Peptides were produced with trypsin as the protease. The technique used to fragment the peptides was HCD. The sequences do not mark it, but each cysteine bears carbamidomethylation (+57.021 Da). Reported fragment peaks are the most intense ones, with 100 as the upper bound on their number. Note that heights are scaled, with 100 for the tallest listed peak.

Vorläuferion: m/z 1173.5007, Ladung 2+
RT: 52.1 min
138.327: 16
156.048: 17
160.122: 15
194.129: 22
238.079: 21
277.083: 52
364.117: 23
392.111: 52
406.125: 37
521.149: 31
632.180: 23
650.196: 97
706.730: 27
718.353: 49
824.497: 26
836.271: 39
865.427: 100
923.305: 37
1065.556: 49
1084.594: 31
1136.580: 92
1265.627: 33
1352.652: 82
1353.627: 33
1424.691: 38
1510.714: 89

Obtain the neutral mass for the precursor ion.
2344.987 Da, from (m/z − 1.00728) × 2.

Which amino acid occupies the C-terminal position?
Lysine, symbol K.

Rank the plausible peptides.
- DEM[+15.9949]EEWSASEASLFEEALEK | firm

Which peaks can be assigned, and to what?
- y7, 865.427
- b5, 650.196
- y10, 1136.580
- y14, 1510.714
- y12, 1352.652
- b3, 392.111
- internal EM[+15.9949], 277.083
- y6, 718.353
- y9, 1065.556
- b6, 836.271
- internal EM[+15.9949]E, 406.125
- b7, 923.305
- y11, 1265.627
- b4, 521.149
- b5-H2O, 632.180
- a3, 364.117

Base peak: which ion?
m/z 865.427 is due to y7, that is, the last 7 residues (FEEALEK), charge 1+.

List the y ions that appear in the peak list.
y6, y7, y9, y10, y11, y12 and y14.

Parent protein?
Metastasis-associated protein MTA3 (MTA3, Q9BTC8), residues 266 to 285.

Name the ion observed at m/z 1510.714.
The signal at m/z 1510.714 is annotated y14: the last 14 residues (SASEASLFEEALEK), charge 1+.